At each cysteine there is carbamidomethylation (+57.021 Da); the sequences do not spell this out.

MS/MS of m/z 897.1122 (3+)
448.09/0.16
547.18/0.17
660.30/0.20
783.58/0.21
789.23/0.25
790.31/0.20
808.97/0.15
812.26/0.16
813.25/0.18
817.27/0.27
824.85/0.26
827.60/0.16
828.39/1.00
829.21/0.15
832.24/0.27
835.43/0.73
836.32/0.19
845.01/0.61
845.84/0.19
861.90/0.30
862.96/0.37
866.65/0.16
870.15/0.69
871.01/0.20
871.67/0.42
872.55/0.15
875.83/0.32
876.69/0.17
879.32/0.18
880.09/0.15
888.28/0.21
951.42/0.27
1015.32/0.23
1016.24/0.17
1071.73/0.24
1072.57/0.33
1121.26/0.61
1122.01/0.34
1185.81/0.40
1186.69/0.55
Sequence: N[+0.9840]GFEPASLKEEVGEEAIVELVEN[+0.9840]GK, probability 75% / NGFEPASLKEEVGEEAIVELVEN[+0.9840]GK picked at isotope +1, probability 10% / something else, probability 15%
Deamidation and a 13C precursor both add about 1 Da.
Explained peaks (first sequence):
* 448.09 = y4
* 547.18 = y5
* 660.30 = y6
* 789.23 = y7
* 888.28 = y8
* 1121.26 = y21^2+
* 817.27 = b8
* 845.01 = b16^2+
* 951.42 = b18^2+
* 1015.32 = b19^2+
* 1122.01 = b21^2+
* 1072.57 = y10 or y20^2+
* 1185.81 = y22^2+ or b22^2+

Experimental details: Digested with trypsin. Peptides were fragmented with CID. Fragments were measured at unit resolution, so match them within 0.5 m/z.